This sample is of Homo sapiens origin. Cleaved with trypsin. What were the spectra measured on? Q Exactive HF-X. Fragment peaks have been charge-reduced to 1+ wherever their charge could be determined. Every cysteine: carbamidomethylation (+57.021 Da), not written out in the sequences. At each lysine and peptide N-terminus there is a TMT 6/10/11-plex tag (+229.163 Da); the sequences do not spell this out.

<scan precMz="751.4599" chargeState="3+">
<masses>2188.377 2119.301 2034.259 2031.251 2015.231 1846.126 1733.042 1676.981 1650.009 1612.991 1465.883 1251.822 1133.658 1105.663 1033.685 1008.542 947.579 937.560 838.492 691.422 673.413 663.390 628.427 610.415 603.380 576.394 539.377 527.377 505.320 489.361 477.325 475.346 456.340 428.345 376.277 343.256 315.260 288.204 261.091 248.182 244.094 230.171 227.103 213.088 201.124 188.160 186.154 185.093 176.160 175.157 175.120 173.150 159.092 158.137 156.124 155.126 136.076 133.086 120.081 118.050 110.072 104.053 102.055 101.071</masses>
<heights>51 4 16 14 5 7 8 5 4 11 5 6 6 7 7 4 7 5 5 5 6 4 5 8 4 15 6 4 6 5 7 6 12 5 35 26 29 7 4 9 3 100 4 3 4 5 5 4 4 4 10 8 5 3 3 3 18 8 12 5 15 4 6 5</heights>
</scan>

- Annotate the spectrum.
  376.277 y1, 477.325 y2, 576.394 y3, 691.422 y4, 838.492 y5, 937.560 y6, 1465.883 y9, 1650.009 y11, 343.256 b1, 456.340 b2, 603.380 b3, 1676.981 b11, 673.413 y4-H2O, 1733.042 y12-CH4SO, 1846.126 y13-CH4SO, 539.377 b3-CH4SO, 610.415 b4-CH4SO, 1251.822 b8-CH4SO, 1612.991 b11-CH4SO, 315.260 a1, 428.345 a2, 104.053 imm M, 120.081 imm F, 230.171 intact tag

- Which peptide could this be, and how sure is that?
  ILM[+15.9949]AINGKVFDVTK
How sure: 99%
Close rivals: none